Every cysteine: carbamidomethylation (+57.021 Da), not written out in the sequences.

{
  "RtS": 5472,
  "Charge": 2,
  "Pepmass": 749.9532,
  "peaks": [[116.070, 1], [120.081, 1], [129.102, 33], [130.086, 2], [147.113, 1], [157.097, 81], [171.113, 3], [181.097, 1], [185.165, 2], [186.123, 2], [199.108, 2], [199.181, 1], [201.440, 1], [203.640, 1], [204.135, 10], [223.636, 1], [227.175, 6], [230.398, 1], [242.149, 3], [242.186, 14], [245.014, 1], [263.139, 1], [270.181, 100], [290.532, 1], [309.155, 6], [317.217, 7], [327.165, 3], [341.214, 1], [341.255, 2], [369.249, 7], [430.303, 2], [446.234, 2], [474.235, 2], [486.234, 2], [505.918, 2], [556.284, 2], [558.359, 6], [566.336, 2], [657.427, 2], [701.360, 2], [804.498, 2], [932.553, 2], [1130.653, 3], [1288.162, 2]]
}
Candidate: [Carbamyl]-LLVPTQFVGAIIGK
Certainty: 85%
Next best: something else 15%
Share of listed intensity explained: 92% | Measured neutral mass: 1497.892 Da | Residues whose order the peaks leave open: P4-T5, G9-A10
Ions assigned: 120.081 (immonium F), 129.102 (a1), 130.086 (y1-NH3), 147.113 (y1), 157.097 (b1), 171.113 (internal IG), 181.097 (internal PT-H2O), 186.123 (y2-H2O), 199.108 (internal PT), 199.181 (internal II-CO), 204.135 (y2), 227.175 (internal II), 242.149 (internal GAI), 242.186 (a2), 270.181 (b2), 309.155 (internal PTQ-H2O), 317.217 (y3), 327.165 (internal PTQ), 341.255 (a3), 369.249 (b3), 430.303 (y4), 474.235 (internal PTQF), 558.359 (y6), 657.427 (y7), 804.498 (y8), 932.553 (y9), 1130.653 (y11)

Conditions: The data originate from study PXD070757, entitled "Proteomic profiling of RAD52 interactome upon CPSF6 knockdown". Source organism: Homo sapiens. The sample: strain: HEK293T; material: cells; genotype: control shRNA; treatment: RAD52-FLAG bait; extract: anti-FLAG immunoprecipitation. The proteins were cleaved with trypsin. The instrument in this experiment was Q Exactive; ions were fragmented by HCD.